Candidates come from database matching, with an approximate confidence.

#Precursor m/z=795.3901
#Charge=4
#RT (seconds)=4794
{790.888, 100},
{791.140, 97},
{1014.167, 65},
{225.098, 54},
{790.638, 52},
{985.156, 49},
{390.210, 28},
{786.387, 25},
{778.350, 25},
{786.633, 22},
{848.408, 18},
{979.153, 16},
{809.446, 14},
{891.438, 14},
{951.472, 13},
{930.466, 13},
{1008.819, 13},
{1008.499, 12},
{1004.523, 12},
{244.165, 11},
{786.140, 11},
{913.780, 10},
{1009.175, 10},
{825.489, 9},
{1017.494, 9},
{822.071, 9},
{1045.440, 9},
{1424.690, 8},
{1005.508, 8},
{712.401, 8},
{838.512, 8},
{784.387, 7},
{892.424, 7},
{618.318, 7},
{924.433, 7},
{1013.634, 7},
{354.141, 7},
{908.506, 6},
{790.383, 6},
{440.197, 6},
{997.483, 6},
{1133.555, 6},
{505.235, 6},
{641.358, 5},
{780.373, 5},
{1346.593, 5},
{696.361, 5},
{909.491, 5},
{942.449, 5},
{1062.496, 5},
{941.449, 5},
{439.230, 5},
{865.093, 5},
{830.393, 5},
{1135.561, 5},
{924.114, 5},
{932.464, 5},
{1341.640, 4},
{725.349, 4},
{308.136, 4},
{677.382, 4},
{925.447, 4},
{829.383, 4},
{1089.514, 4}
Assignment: unassigned

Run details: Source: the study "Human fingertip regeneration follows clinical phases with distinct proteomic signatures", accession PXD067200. The analysed material came from Homo sapiens. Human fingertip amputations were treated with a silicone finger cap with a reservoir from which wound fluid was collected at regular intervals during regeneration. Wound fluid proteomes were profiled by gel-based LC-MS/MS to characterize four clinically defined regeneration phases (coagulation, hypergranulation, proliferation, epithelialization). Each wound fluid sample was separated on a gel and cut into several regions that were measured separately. Wound fluid proteins separated by gel; gel regions excised, reduced, alkylated, in-gel trypsin digested; retention time peptide standards spiked; nano-LC with trap column, 90 min gradient; Q Exactive HF data-dependent acquisition, label-free. Sample details: material: wound fluid; clinical group: fingertip amputation wound; treatment: silicone finger cap. Proteins were proteolysed with trypsin. The peptides were measured on Q Exactive HF.